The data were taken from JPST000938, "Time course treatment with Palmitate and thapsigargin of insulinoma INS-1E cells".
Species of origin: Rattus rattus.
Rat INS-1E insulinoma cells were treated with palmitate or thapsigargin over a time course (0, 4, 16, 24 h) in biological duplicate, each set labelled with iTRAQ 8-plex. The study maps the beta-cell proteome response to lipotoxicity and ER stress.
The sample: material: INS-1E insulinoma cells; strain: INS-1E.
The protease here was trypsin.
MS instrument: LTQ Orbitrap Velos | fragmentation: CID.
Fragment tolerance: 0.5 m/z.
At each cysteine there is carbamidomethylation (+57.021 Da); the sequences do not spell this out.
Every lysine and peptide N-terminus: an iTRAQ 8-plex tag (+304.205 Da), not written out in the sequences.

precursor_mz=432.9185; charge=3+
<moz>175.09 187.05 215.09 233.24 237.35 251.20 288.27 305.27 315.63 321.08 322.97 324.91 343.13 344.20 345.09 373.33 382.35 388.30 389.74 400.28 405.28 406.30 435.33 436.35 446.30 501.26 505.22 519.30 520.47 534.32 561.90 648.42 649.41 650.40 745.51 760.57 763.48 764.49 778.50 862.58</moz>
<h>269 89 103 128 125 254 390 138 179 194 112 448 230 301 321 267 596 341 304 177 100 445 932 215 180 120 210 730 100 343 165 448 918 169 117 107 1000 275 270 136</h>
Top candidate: TLEDVFLR (99%)
Calculated monoisotopic mass: 1295.7392 Da | Mass error: -4.3 ppm | Matched intensity: 74% | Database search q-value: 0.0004 | Protein: Mitochondrial ribosomal protein S24 (Mrps24, A9UMV2) | Measured neutral mass: 1295.734 Da | Residues the ladder does not order: none
Interpreted peaks: 763.48 b4; 435.33 y3; 649.41 y5; 519.30 b2; 382.35 b4^2+; 324.91 b3^2+ or y5^2+; 648.42 b3; 406.30 b1; 288.27 y2; 534.32 y4; 389.74 y6^2+; 764.49 b4 isotope; 778.50 y6; 175.09 y1; 373.33 b4-H2O^2+; 436.35 y3 isotope; 505.22 b6^2+; 446.30 y7^2+; 650.40 y5 isotope; 561.90 b7^2+; 862.58 b5; 520.47 b2 isotope